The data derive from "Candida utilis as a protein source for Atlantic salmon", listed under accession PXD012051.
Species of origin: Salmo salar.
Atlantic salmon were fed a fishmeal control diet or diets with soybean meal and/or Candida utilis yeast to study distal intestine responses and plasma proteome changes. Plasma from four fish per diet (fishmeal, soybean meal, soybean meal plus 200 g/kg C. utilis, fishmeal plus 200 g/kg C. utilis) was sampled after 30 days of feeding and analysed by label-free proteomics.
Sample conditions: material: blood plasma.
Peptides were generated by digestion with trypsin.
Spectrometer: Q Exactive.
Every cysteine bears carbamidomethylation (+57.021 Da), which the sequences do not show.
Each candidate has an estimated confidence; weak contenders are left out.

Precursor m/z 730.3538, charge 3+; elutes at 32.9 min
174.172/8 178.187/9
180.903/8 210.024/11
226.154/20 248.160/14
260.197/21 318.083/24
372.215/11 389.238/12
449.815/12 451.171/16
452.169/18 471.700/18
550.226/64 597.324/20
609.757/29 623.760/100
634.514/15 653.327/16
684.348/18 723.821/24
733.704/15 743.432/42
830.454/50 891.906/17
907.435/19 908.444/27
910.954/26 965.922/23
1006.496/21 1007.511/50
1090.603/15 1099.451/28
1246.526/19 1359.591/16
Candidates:
  SGSHDSRDQEFISPKEEIK: high, 90%
Precursor error: -0.0 ppm; Matched intensity: 59%; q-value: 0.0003; Source protein: LOW QUALITY PROTEIN: complement factor I (cfi, A0ABM3EF61); Location: 391-409
Peak labels: 226.154 (internal PK), 260.197 (y2), 372.215 (y6^2+), 389.238 (y3), 550.226 (b10^2+), 597.324 (internal PKEEI), 623.760 (b11^2+), 653.327 (y16^3+), 723.821 (b13^2+), 743.432 (y6), 830.454 (y7), 891.906 (b16-18^2+), 910.954 (y15^2+), 1090.603 (y9), 1099.451 (b10), 1246.526 (b11), 1359.591 (b12)